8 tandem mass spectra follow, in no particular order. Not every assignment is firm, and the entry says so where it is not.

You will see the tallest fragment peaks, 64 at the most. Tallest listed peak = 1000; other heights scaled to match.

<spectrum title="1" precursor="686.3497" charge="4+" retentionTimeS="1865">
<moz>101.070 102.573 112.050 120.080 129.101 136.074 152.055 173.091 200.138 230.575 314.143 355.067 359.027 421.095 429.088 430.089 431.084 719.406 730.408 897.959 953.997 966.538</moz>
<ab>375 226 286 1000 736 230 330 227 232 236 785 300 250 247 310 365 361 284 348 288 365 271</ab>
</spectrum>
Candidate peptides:
1. ANQVFSTAEDNQSAVTIHVLQGERK [about even, 60%]
2. anything else [about even, 40%]
Fragment ions:
m/z 730.408: y6
m/z 966.538: y8
m/z 719.406: y13++
m/z 897.959: y16++
m/z 314.143: b3
m/z 129.101: y1-H2O
m/z 173.091: internal-TA
m/z 101.070: immonium Q
m/z 120.080: immonium F

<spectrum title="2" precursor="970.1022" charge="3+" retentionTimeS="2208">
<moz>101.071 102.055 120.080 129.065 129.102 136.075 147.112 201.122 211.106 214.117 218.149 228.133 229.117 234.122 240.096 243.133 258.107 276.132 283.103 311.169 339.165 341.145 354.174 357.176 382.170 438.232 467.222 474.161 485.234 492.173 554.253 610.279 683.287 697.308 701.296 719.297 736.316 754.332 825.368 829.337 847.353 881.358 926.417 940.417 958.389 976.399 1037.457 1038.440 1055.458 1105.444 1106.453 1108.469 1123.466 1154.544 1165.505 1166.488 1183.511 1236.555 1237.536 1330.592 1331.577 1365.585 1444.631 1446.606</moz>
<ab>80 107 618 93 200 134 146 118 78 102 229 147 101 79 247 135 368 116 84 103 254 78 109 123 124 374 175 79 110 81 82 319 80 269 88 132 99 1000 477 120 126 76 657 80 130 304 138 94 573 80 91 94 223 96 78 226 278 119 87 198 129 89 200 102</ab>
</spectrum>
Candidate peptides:
1. EQVQSM[Oxidation]GAEFLEVNFQETAGSGDGYAK [almost certain, 99%]
Bonds covered: 21 of 26 | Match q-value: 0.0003 | From protein: NAD(P) transhydrogenase subunit alpha (VC_A0563, Q9KM26)
Fragment ions:
m/z 147.112: y1
m/z 218.149: y2
m/z 438.232: y4
m/z 610.279: y6
m/z 697.308: y7
m/z 754.332: y8
m/z 825.368: y9
m/z 926.417: y10
m/z 1055.458: y11
m/z 1183.511: y12
m/z 1330.592: y13
m/z 1444.631: y14
m/z 258.107: b2
m/z 357.176: b3
m/z 485.234: b4
m/z 719.297: b6
m/z 847.353: b8
m/z 976.399: b9
m/z 1123.466: b10
m/z 1236.555: b11
m/z 1365.585: b12
m/z 129.102: y1-H2O
m/z 201.122: y2-NH3
m/z 211.106: y4-NH3++
m/z 736.316: y8-H2O
m/z 1037.457: y11-H2O
m/z 1038.440: y11-NH3
m/z 1165.505: y12-H2O
m/z 1166.488: y12-NH3
m/z 240.096: b2-H2O
m/z 339.165: b3-H2O
m/z 467.222: b4-H2O
m/z 554.253: b5-H2O
m/z 701.296: b6-H2O
m/z 829.337: b8-H2O
m/z 958.389: b9-H2O
m/z 1105.444: b10-H2O
m/z 102.055: a1
m/z 129.065: internal-GA
m/z 214.117: internal-VN
m/z 228.133: internal-QV
m/z 229.117: internal-EV
m/z 243.133: internal-LE
m/z 276.132: internal-FQ
m/z 101.071: immonium Q
m/z 120.080: immonium F
m/z 136.075: immonium Y
m/z 1106.453: b10-H2O iso1

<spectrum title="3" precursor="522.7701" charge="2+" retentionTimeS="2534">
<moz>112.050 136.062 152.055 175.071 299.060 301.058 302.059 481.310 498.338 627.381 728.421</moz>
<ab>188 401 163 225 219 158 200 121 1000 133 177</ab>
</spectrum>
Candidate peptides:
1. DSNTEPLLR [highly likely, 90%]
Bonds covered: 3 of 8 | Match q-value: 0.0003 | From protein: Phosphomannomutase (rfbB, Q06951)
Fragment ions:
m/z 498.338: y4
m/z 627.381: y5
m/z 728.421: y6
m/z 481.310: y4-NH3
m/z 175.071: a2

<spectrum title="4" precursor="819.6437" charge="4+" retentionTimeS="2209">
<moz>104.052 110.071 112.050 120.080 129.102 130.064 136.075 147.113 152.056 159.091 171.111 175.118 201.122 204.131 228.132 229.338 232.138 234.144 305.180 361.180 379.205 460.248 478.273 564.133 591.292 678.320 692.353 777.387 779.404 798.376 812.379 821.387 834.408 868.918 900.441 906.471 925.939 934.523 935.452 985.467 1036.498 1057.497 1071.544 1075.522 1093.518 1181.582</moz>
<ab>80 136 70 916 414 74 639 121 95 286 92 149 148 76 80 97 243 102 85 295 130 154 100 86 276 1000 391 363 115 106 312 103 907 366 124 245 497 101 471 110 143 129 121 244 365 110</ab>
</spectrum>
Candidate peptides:
1. LGAHVGEGTTVMHEGFINFNAGTTGVSMVEGR [almost certain, 99%]
Bonds covered: 18 of 31 | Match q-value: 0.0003 | From protein: 2,3,4,5-tetrahydropyridine-2,6-dicarboxylate N-succinyltransferase (dapD, Q9KPN7)
Fragment ions:
m/z 175.118: y1
m/z 232.138: y2
m/z 361.180: y3
m/z 460.248: y4
m/z 591.292: y5
m/z 678.320: y6
m/z 777.387: y7
m/z 834.408: y8
m/z 935.452: y9
m/z 1036.498: y10
m/z 1093.518: y11
m/z 900.441: y17++
m/z 171.111: b2
m/z 379.205: b4
m/z 478.273: b5
m/z 812.379: b16++
m/z 868.918: b17++
m/z 925.939: b18++
m/z 1075.522: y11-H2O
m/z 201.122: internal-TV
m/z 228.132: internal-IN
m/z 104.052: immonium M
m/z 110.071: immonium H
m/z 120.080: immonium F

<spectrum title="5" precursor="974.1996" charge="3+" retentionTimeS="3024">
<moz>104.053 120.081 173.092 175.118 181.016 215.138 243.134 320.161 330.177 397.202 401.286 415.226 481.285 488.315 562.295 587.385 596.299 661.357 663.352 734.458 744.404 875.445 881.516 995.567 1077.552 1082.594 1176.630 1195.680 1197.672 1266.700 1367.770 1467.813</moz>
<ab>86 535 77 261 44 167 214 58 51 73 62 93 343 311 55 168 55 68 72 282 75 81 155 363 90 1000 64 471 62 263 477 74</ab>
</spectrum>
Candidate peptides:
1. LETAFVMTLAVMFVTALSNFFVSLIR [almost certain, 99%]
Bonds covered: 17 of 25 | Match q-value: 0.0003 | From protein: Na(+)-translocating NADH-quinone reductase subunit D (nqrD, Q9X4Q6)
Fragment ions:
m/z 175.118: y1
m/z 401.286: y3
m/z 488.315: y4
m/z 587.385: y5
m/z 734.458: y6
m/z 881.516: y7
m/z 995.567: y8
m/z 1082.594: y9
m/z 1195.680: y10
m/z 1266.700: y11
m/z 1367.770: y12
m/z 243.134: b2
m/z 415.226: b4
m/z 562.295: b5
m/z 661.357: b6
m/z 1077.552: b10
m/z 1176.630: b11
m/z 397.202: b4-H2O
m/z 875.445: b8-H2O
m/z 215.138: a2
m/z 173.092: internal-TA
m/z 320.161: internal-TAF
m/z 104.053: immonium M
m/z 120.081: immonium F

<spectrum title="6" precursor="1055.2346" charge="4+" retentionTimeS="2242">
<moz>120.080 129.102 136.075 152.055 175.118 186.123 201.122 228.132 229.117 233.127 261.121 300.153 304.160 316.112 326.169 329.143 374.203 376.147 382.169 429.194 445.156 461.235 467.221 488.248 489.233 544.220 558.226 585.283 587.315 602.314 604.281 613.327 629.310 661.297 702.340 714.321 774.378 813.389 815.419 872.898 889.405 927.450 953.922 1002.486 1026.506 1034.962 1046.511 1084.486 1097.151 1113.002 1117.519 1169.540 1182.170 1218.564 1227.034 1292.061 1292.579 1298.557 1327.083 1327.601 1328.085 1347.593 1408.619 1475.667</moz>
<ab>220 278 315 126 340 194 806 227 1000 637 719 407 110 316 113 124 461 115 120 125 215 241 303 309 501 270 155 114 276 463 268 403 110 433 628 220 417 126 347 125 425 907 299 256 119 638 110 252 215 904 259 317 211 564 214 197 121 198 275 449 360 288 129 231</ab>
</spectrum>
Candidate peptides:
1. LDPYINVDPGTMSPTQHGEVFVTEDGAETDLDLGHYER [highly likely, 90%]
Bonds covered: 17 of 37 | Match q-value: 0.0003 | From protein: CTP synthase (pyrG, Q9KPC4)
Fragment ions:
m/z 175.118: y1
m/z 304.160: y2
m/z 467.221: y3
m/z 604.281: y4
m/z 661.297: y5
m/z 774.378: y6
m/z 889.405: y7
m/z 1002.486: y8
m/z 1117.519: y9
m/z 1218.564: y10
m/z 1347.593: y11
m/z 1475.667: y13
m/z 229.117: b2
m/z 326.169: b3
m/z 489.233: b4
m/z 602.314: b5
m/z 815.419: b7
m/z 953.922: b18-NH3++
m/z 201.122: a2
m/z 461.235: a4
m/z 329.143: internal-NVD
m/z 374.203: internal-PYI
m/z 376.147: internal-DPY
m/z 488.248: internal-PYIN
m/z 587.315: internal-PYINV
m/z 702.340: internal-PYINVD
m/z 120.080: immonium F
m/z 136.075: immonium Y

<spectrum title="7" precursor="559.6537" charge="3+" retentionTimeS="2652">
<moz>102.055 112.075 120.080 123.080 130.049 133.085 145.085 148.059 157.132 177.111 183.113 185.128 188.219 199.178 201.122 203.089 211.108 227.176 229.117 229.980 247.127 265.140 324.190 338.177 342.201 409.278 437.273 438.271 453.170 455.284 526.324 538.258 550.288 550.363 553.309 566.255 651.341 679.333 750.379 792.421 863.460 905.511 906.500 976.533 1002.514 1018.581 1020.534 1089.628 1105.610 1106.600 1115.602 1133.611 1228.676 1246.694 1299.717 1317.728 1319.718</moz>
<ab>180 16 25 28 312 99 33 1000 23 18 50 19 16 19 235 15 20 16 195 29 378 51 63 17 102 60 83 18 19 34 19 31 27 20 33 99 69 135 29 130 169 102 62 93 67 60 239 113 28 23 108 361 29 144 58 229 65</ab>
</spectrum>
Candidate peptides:
1. EVLILAEHDILAIVE [almost certain, 99%]
Bonds covered: 10 of 14 | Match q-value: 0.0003 | From protein: Co-chaperonin GroES 1 (groES1, Q9KNR6)
Fragment ions:
m/z 148.059: y1
m/z 247.127: y2
m/z 229.117: b2
m/z 342.201: b3
m/z 455.284: b4
m/z 905.511: b8
m/z 1020.534: b9
m/z 1133.611: b10
m/z 1246.694: b11
m/z 1317.728: b12
m/z 130.049: y1-H2O
m/z 526.324: y5-H2O
m/z 211.108: b2-H2O
m/z 324.190: b3-H2O
m/z 437.273: b4-H2O
m/z 550.363: b5-H2O
m/z 1002.514: b9-H2O
m/z 1115.602: b10-H2O
m/z 1228.676: b11-H2O
m/z 1299.717: b12-H2O
m/z 102.055: a1
m/z 201.122: a2
m/z 157.132: internal-LA-CO
m/z 185.128: internal-LA
m/z 199.178: internal-LI-CO
m/z 227.176: internal-LI
m/z 453.170: internal-AEHD

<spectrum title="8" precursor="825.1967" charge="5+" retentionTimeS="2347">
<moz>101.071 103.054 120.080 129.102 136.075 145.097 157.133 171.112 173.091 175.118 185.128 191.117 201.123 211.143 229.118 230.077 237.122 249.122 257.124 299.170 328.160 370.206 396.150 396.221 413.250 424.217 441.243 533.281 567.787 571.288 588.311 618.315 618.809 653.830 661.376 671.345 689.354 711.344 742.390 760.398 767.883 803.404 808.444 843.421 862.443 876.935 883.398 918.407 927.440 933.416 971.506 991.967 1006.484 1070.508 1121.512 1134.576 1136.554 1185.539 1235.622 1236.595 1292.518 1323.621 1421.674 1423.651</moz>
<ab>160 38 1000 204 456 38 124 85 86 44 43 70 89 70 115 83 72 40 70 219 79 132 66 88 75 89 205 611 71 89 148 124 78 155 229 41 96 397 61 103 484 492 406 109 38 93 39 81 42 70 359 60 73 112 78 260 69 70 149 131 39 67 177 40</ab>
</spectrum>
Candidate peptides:
1. LGQAAFTATYNNAETAKETSADNFAIDATYYFKPNFR [almost certain, 99%]
Bonds covered: 22 of 36 | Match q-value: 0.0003 | From protein: Outer membrane protein U (ompU, P0C6Q6)
Fragment ions:
m/z 175.118: y1
m/z 533.281: y4
m/z 661.376: y5
m/z 808.444: y6
m/z 971.506: y7
m/z 1134.576: y8
m/z 567.787: y8++
m/z 1235.622: y9
m/z 618.315: y9++
m/z 653.830: y10++
m/z 1421.674: y11
m/z 711.344: y11++
m/z 767.883: y12++
m/z 803.404: y13++
m/z 1070.508: y18++
m/z 1121.512: y29+++
m/z 171.112: b2
m/z 299.170: b3
m/z 370.206: b4
m/z 441.243: b5
m/z 588.311: b6
m/z 689.354: b7
m/z 760.398: b8
m/z 1323.621: b13
m/z 876.935: b17++
m/z 991.967: b19++
m/z 1185.539: b23++
m/z 424.217: b5-NH3
m/z 571.288: b6-NH3
m/z 671.345: b7-H2O
m/z 742.390: b8-H2O
m/z 1006.484: b10-H2O
m/z 413.250: a5
m/z 145.097: internal-TA-CO
m/z 157.133: internal-AI-CO
m/z 173.091: internal-TA
m/z 185.128: internal-AI
m/z 201.123: internal-ID-CO
m/z 229.118: internal-ID
m/z 230.077: internal-DN
m/z 249.122: internal-FT
m/z 257.124: internal-GQA
m/z 328.160: internal-GQAA
m/z 101.071: immonium Q
m/z 120.080: immonium F
m/z 136.075: immonium Y

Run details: Organism(s): Vibrio cholerae O1 biovar El Tor str. N16961. Sample conditions: material: cell lysate immunoprecipitate; genotype: wild type with empty vector control; treatment: anti-FLAG pull-down; medium: LB; time: mid-log phase. The proteins were cleaved with trypsin. Fragmentation: HCD; instrument: Q Exactive Plus.